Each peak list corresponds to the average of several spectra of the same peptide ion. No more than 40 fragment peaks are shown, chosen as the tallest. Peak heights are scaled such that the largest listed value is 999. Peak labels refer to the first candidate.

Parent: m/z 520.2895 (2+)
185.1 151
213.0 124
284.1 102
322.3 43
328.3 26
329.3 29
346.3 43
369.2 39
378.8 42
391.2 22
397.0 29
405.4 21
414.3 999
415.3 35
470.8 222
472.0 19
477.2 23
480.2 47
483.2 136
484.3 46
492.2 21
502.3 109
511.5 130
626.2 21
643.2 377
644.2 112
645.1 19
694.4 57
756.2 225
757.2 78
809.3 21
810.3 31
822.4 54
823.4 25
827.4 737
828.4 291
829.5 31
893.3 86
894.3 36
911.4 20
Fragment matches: y3 346.3 | y4 483.2 | y5 643.2 | y5^2 322.3 | y6 756.2 | y6^2 378.8 | y7 827.4 | y7^2 414.3 | y8^2 470.8 | b2 213.0 | b3 284.1 | b6 694.4 | b7 822.4 | b8 893.3 | y5-17 626.2 | y7-18 809.3 | y7-17 810.3 | a2 185.1 | a4 369.2 | precursor-18^2 511.5 | y4 13C 484.3 | y5 13C 644.2 | y6 13C 757.2 | b7 13C 823.4 | y7 13C 828.4 | b8 13C 894.3
Candidate sequences:
  VIALC[Carbamidomethyl]HQAK | 0.99
Modifications: carbamidomethylation on C5
Share of listed intensity explained: 90%
Cleavages seen: 8 of 8
From protein: Deoxyribose-phosphate aldolase (deoC, P0A6L0)
Position in protein: 29-37

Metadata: The sample is from Escherichia coli. Fragmentation used: CID. Expect fragment mass errors of up to 0.5 m/z.